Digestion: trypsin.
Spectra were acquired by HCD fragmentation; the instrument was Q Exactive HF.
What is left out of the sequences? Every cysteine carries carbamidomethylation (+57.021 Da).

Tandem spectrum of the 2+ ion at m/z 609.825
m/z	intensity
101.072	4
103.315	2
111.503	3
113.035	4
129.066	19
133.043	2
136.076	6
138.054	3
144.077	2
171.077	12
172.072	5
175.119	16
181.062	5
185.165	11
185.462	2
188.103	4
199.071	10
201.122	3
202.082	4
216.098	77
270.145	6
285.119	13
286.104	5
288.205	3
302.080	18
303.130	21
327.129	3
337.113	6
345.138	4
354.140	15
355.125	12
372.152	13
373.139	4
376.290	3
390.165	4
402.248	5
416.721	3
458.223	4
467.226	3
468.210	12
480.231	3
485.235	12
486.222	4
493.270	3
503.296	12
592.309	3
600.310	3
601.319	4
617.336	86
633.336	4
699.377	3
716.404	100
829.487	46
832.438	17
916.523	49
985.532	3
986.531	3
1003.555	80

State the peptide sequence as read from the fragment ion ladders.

Precursor neutral mass is 1217.635 Da (m/z 609.825, charge state 2+).

y-ion series, C-terminus onward, starting at 19.018 (water plus a proton):
y1 175.119: +156.101 = R
y2 288.205: +113.086 = L/I
y3 402.248: +114.043 = N
y4 503.296: +101.048 = T
y5 617.336: +114.040 = N
y6 716.404: +99.068 = V
y7 829.487: +113.083 = L/I
y8 916.523: +87.036 = S
y9 1003.555: +87.032 = S
Remainder from the last y ion to MH+: 215.09 = a gap (could be N + T, or Q + S, in either order)

b series, reading in from the N-terminus, initial value a proton (1.007):
b2 216.098: +215.091 = a gap (could be N + T, or Q + S, in either order)
b3 303.130: +87.032 = S
b4 390.165: +87.035 = S

Together the steps give {215.091}SSLVNTNLR, with each open stretch written as its mass. Any L could be I.

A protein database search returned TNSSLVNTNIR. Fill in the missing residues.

- TN: calculated 215.091, observed 215.091
Its calculated mass is 1217.636 Da, and the precursor gives 1217.635.

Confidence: 99%
Peak annotations:
175.119  y1+
188.103  a2+
199.071  b2-NH3+
201.122  internal SL
202.082  internal NS
216.098  b2+
285.119  b3-H2O+
286.104  b3-NH3+
288.205  y2+
303.130  b3+
372.152  b4-H2O+
373.139  b4-NH3+
390.165  b4+
402.248  y3+
485.235  b5-H2O+
486.222  b5-NH3+
493.270  y9-H2O++
503.296  y4+
600.310  y5-NH3+
601.319  precursor-NH3++
617.336  y5+
699.377  y6-NH3+
716.404  y6+
829.487  y7+
916.523  y8+
985.532  y9-H2O+
986.531  y9-NH3+
1003.555  y9+